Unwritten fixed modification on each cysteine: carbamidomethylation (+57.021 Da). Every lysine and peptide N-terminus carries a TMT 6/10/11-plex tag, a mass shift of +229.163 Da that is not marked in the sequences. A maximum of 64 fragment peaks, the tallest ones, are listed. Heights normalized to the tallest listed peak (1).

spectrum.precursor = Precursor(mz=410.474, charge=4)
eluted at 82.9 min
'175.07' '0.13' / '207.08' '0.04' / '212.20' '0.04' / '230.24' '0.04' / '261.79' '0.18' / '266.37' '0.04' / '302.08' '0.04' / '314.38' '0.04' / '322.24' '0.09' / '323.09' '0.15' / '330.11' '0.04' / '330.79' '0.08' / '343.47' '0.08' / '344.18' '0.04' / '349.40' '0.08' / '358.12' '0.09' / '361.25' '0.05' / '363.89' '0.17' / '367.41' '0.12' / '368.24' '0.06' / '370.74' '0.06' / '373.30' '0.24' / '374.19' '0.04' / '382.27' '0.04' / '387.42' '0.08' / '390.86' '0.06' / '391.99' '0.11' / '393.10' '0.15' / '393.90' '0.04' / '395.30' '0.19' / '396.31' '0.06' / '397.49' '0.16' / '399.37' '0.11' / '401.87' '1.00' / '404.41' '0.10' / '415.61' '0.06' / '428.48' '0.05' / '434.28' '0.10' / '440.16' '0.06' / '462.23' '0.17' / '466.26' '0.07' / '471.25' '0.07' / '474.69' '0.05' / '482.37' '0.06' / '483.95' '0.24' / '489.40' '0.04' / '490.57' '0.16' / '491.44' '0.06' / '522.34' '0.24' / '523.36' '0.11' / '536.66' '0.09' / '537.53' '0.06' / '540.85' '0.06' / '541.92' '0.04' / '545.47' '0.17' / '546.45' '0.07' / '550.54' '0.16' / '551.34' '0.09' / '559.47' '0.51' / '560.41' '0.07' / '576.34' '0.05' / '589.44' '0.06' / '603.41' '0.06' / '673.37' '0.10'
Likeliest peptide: MTPNHGLHLSFR (confidence 99%)
Modifications: only the fixed ones | Elemental formula: C70[13C]4H116N21[15N]O18S | Matched intensity: 31% | Cleavages seen: 7 of 11 | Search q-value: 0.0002 | Source protein: Neuron navigator 1 (NAV1, Q8NEY1) | Protein positions: 1664-1675 | Stretches of unproven order: H5-H8, L9-S10
Fragment annotation:
| m/z | ion |
|---|---|
| 175.07 | y1 |
| 261.79 | y4++ |
| 322.24 | y2 |
| 361.25 | b1 |
| 434.28 | a2 or b6++ |
| 462.23 | b2 |
| 483.95 | y8++ |
| 522.34 | y4 |
| 523.36 | y4 M+1 |
| 540.85 | y9++ |
| 550.54 | b8-H2O++ |
| 559.47 | b8++ |
| 589.44 | y10++ |
| 673.37 | b4 |

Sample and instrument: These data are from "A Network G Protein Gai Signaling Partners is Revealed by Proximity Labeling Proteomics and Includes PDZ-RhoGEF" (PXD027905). Sample origin: Homo sapiens. Proteolysis: trypsin. Recorded with CID fragmentation (instrument: Orbitrap Fusion). Fragments were measured at unit resolution, so match them within 0.5 m/z.